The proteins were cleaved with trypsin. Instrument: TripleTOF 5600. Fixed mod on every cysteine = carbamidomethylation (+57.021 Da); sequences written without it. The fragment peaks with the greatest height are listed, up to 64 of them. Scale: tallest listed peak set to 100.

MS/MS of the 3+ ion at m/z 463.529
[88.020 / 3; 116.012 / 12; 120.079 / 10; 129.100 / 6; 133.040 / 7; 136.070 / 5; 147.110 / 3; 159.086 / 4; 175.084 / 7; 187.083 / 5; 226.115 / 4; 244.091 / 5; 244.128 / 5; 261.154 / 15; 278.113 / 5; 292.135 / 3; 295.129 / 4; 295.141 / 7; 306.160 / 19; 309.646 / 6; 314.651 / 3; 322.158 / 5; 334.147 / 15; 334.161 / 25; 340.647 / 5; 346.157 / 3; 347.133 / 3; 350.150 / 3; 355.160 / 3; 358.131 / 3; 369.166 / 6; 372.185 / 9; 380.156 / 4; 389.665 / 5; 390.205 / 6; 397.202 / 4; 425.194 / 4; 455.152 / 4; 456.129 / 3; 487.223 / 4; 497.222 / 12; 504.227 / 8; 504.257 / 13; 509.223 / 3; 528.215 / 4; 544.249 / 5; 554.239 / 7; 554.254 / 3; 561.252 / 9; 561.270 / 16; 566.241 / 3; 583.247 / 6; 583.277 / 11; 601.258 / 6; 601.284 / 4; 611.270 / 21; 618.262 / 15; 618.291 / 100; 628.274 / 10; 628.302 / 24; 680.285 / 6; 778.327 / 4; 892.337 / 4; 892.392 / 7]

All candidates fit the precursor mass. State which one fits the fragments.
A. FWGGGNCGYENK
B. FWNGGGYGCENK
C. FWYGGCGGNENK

Select C (FWYGGCGGNENK). Matched b and y ions stand at 5 for A, 5 for B and 13 for C.

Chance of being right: 99%
Peaks accounted for:
- immonium F, 120.079
- y1, 147.110
- y2-NH3, 244.128
- y2, 261.154
- a2, 306.160
- y6^2+, 309.646
- b2, 334.161
- y3-H2O, 372.185
- y7^2+, 389.665
- y3, 390.205
- y4-NH3, 487.223
- b3, 497.222
- y10^2+, 528.215
- y5-NH3, 544.249
- b4, 554.239
- y5, 561.270
- y6-NH3, 601.258
- b5, 611.270
- y6, 618.291
- y7, 778.327